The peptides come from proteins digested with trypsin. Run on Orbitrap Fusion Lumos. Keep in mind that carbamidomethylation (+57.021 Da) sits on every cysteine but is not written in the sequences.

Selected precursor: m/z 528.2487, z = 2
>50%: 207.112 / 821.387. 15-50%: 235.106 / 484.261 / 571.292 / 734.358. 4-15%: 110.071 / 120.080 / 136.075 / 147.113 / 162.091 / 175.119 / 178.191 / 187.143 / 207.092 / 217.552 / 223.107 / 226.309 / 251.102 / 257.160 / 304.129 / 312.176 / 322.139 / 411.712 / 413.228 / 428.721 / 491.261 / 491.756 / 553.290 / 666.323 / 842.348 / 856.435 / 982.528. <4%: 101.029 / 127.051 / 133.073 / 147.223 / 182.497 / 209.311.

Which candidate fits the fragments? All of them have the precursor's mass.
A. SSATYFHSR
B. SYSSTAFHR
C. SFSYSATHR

Pick C, SFSYSATHR. For the b and y ions, the match counts are 1 for A, 3 for B and 9 for C.

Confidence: 99%
Annotated peaks: a2 at 207.112 | y7 at 821.387 | y5 at 571.292 | y6 at 734.358 | b2 at 235.106 | y4 at 484.261 | internal SY-CO at 223.107 | Imm-F at 120.080 | y1 at 175.119 | b3 at 322.139 | Imm-Y at 136.075 | y3 at 413.228 | Imm-H at 110.071 | b3-H2O at 304.129 | y2 at 312.176 | y5-H2O at 553.290 | internal SY at 251.102